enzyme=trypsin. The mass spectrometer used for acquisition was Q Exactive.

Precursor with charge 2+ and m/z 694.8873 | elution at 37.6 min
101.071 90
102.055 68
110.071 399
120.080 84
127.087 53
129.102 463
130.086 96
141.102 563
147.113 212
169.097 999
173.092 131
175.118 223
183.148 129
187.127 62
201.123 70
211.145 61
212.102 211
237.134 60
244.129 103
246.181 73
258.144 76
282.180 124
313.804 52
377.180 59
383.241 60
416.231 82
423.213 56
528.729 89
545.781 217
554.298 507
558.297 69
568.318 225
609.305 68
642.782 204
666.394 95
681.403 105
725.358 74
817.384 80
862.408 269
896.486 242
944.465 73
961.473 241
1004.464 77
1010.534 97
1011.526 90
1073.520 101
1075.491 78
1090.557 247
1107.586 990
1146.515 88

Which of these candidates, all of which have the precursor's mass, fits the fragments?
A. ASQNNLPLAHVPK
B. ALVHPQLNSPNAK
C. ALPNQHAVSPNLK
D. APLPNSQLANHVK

Option D. Matched b and y fragment ions: 2 for A, 1 for B, 5 for C and 11 for D.

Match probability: 0.99
Interpreted peaks: b2+ at 169.097, y10+ at 1107.586, a2+ at 141.102, y10++ at 554.298, y1-H2O+ at 129.102, immonium H at 110.071, y10-NH3+ at 1090.557, y8+ at 896.486, y5+ at 568.318, y10-NH3++ at 545.781, y1+ at 147.113, internal-PN at 212.102, internal-PL-CO at 183.148, b3+ at 282.180, y6+ at 681.403, y9+ at 1010.534, y1-NH3+ at 130.086, immonium Q at 101.071, y2+ at 246.181, internal-PL at 211.145, internal-HV at 237.134, y3+ at 383.241